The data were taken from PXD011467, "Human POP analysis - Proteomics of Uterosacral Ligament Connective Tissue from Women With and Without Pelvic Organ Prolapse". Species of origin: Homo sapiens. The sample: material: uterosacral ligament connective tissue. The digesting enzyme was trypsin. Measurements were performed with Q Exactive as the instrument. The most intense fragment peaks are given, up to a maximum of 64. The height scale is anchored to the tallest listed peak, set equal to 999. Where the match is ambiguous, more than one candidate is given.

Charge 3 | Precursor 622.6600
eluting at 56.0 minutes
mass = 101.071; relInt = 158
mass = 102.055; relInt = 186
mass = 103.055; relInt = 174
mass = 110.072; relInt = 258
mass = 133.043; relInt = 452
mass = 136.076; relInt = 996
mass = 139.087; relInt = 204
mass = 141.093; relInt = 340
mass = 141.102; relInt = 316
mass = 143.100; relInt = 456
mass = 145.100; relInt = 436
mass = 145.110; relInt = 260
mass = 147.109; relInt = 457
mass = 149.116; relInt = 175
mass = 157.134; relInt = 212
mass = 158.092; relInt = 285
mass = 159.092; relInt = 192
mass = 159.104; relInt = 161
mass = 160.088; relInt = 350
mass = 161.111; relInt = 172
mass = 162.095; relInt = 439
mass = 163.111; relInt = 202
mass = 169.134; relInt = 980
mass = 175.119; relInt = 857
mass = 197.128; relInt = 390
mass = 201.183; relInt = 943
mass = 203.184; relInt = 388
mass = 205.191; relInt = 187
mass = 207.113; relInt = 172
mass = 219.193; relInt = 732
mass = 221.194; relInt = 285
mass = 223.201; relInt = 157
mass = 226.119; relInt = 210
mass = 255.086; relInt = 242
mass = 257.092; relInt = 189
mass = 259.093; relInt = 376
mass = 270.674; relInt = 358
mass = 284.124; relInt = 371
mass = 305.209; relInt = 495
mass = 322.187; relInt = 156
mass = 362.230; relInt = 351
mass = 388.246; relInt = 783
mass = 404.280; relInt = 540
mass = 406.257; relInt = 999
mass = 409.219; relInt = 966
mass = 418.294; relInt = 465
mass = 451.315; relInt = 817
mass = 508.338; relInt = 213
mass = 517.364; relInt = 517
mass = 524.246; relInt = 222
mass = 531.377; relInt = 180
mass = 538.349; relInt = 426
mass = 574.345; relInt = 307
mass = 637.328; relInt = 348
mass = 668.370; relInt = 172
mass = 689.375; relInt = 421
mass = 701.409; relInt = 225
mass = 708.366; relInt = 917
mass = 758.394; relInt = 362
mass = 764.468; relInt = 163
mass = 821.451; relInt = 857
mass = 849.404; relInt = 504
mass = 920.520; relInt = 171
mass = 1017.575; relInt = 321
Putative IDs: {"[iTRAQ8plex]-TPADC[Carbamidomethyl]PVIAIDSFR": "99%"}
Precursor error: -4.2 ppm
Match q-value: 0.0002
Species: Homo sapiens
Residues whose order the peaks leave open: P2-A3
Matched peaks:
mass = 101.071; relInt = 158; assignment = ?
mass = 102.055; relInt = 186; assignment = ?
mass = 103.055; relInt = 174; assignment = ?
mass = 110.072; relInt = 258; assignment = ?
mass = 133.043; relInt = 452; assignment = imm C(cam)
mass = 136.076; relInt = 996; assignment = ?
mass = 139.087; relInt = 204; assignment = ?
mass = 141.093; relInt = 340; assignment = ?
mass = 141.102; relInt = 316; assignment = ?
mass = 143.100; relInt = 456; assignment = ?
mass = 145.100; relInt = 436; assignment = ?
mass = 145.110; relInt = 260; assignment = ?
mass = 147.109; relInt = 457; assignment = ?
mass = 149.116; relInt = 175; assignment = ?
mass = 157.134; relInt = 212; assignment = ?
mass = 158.092; relInt = 285; assignment = y1-NH3
mass = 159.092; relInt = 192; assignment = ?
mass = 159.104; relInt = 161; assignment = ?
mass = 160.088; relInt = 350; assignment = ?
mass = 161.111; relInt = 172; assignment = ?
mass = 162.095; relInt = 439; assignment = ?
mass = 163.111; relInt = 202; assignment = ?
mass = 169.134; relInt = 980; assignment = ?
mass = 175.119; relInt = 857; assignment = y1
mass = 197.128; relInt = 390; assignment = ?
mass = 201.183; relInt = 943; assignment = ?
mass = 203.184; relInt = 388; assignment = ?
mass = 205.191; relInt = 187; assignment = ?
mass = 207.113; relInt = 172; assignment = ?
mass = 219.193; relInt = 732; assignment = ?
mass = 221.194; relInt = 285; assignment = ?
mass = 223.201; relInt = 157; assignment = ?
mass = 226.119; relInt = 210; assignment = ?
mass = 255.086; relInt = 242; assignment = ?
mass = 257.092; relInt = 189; assignment = ?
mass = 259.093; relInt = 376; assignment = ?
mass = 270.674; relInt = 358; assignment = ?
mass = 284.124; relInt = 371; assignment = int(PAD)
mass = 305.209; relInt = 495; assignment = ?
mass = 322.187; relInt = 156; assignment = y2
mass = 362.230; relInt = 351; assignment = ?
mass = 388.246; relInt = 783; assignment = ?
mass = 404.280; relInt = 540; assignment = ?
mass = 406.257; relInt = 999; assignment = b1
mass = 409.219; relInt = 966; assignment = y3
mass = 418.294; relInt = 465; assignment = ?
mass = 451.315; relInt = 817; assignment = ?
mass = 508.338; relInt = 213; assignment = ?
mass = 517.364; relInt = 517; assignment = ?
mass = 524.246; relInt = 222; assignment = y4
mass = 531.377; relInt = 180; assignment = ?
mass = 538.349; relInt = 426; assignment = ?
mass = 574.345; relInt = 307; assignment = b3
mass = 637.328; relInt = 348; assignment = y5
mass = 668.370; relInt = 172; assignment = ?
mass = 689.375; relInt = 421; assignment = b4
mass = 701.409; relInt = 225; assignment = ?
mass = 708.366; relInt = 917; assignment = y6
mass = 758.394; relInt = 362; assignment = ?
mass = 764.468; relInt = 163; assignment = ?
mass = 821.451; relInt = 857; assignment = y7
mass = 849.404; relInt = 504; assignment = b5
mass = 920.520; relInt = 171; assignment = y8
mass = 1017.575; relInt = 321; assignment = y9